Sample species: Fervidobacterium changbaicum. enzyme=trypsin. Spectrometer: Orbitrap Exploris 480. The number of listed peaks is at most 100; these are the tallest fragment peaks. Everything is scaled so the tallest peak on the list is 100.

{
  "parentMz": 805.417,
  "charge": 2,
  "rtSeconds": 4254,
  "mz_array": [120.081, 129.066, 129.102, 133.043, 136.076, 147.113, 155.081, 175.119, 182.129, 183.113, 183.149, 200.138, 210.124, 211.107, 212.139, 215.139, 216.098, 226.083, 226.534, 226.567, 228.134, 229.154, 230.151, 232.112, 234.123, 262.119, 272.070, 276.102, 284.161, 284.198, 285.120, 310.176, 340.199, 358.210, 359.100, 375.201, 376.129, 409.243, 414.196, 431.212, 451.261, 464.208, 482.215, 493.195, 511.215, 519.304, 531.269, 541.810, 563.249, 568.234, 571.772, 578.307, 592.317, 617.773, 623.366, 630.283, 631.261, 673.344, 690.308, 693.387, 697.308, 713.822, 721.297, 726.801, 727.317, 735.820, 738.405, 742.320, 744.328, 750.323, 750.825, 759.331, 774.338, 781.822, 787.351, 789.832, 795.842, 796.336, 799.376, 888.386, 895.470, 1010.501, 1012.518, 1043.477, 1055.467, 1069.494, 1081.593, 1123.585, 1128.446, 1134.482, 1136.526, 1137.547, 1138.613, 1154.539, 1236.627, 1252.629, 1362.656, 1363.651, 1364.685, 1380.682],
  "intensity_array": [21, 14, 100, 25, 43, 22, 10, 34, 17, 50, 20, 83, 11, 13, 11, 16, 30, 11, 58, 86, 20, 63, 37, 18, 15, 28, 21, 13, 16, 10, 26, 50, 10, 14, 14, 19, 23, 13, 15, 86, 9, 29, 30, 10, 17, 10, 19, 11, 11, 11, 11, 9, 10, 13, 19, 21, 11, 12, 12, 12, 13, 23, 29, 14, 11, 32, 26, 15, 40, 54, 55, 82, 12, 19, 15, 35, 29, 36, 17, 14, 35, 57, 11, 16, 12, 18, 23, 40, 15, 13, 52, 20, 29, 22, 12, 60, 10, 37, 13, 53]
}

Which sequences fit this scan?
* TKQEIDAMIEYIR 99%

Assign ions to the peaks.
136.076: Y immonium, 175.119: y1, 212.139: b2-H2O, 230.151: b2, 340.199: b3-H2O, 358.210: b3, 451.261: y3, 571.772: b10-NH3^2, 693.387: y5, 895.470: y7, 1010.501: y8, 1012.518: b9-H2O, 1123.585: y9, 1252.629: y10, 1362.656: y11-H2O, 1363.651: y11-NH3, 1380.682: y11

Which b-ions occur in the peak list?
b2 and b3.